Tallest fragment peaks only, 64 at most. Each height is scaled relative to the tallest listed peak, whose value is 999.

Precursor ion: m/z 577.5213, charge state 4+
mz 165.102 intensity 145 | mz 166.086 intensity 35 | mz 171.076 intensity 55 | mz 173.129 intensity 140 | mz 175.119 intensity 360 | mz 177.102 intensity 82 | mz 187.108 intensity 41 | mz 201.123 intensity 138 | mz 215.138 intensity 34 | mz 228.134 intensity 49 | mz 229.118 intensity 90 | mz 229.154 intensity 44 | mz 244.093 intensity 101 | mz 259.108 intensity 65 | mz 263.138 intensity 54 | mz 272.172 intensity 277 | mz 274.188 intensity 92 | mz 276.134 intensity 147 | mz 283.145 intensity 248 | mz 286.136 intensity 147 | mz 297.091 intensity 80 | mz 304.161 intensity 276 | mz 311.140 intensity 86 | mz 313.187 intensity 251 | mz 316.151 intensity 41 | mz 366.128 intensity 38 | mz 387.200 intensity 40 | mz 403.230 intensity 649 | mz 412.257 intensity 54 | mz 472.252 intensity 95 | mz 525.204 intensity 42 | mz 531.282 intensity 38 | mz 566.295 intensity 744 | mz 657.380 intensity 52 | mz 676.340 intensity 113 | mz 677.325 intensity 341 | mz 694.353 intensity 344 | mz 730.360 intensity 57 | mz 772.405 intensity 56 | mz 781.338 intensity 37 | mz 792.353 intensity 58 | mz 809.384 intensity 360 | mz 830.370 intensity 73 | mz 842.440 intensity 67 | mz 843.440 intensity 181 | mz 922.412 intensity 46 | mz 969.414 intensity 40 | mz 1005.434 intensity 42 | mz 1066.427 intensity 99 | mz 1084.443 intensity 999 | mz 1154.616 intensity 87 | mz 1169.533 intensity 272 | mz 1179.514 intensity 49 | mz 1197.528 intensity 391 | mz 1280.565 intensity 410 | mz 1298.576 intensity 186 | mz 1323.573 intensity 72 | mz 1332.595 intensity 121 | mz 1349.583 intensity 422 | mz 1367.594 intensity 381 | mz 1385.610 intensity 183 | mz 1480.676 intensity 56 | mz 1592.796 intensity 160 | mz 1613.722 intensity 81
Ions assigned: 175.119 [y1], 304.161 [y2], 403.230 [y3], 566.295 [y4], 694.353 [y5], 809.384 [y6], 276.134 [b2], 781.338 [b6], 969.414 [b8], 1084.443 [b9], 1197.528 [b10], 1298.576 [b11], 1385.610 [b12], 1613.722 [b14], 676.340 [y5-18], 677.325 [y5-17], 792.353 [y6-17], 259.108 [b2-17], 1066.427 [b9-18], 1179.514 [b10-18], 1280.565 [b11-18], 1367.594 [b12-18], 1480.676 [b13-18], 1169.533 [a10], 173.129 [int SL-28], 201.123 [int SL], 215.138 [int IT], 229.118 [int DI], 244.093 [int DQ], 263.138 [int YV], 316.151 [int SLD]
ID: FQSSHH[+57.0215]STDITSLDQYVER (very low) or FQSSH[+57.0215]HSTDITSLDQYVER (very low)
Same sequence; the site is what is uncertain.
Precursor neutral mass: 2306.056 Da

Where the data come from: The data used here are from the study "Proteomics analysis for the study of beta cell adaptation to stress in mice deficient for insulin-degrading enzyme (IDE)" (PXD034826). Organism(s): Mus musculus. Sample details: strain: NOD; material: pancreatic islets. Proteins were digested with trypsin. What were the spectra measured on? timsTOF. Charge deconvolution was applied to those fragments whose charge was readable.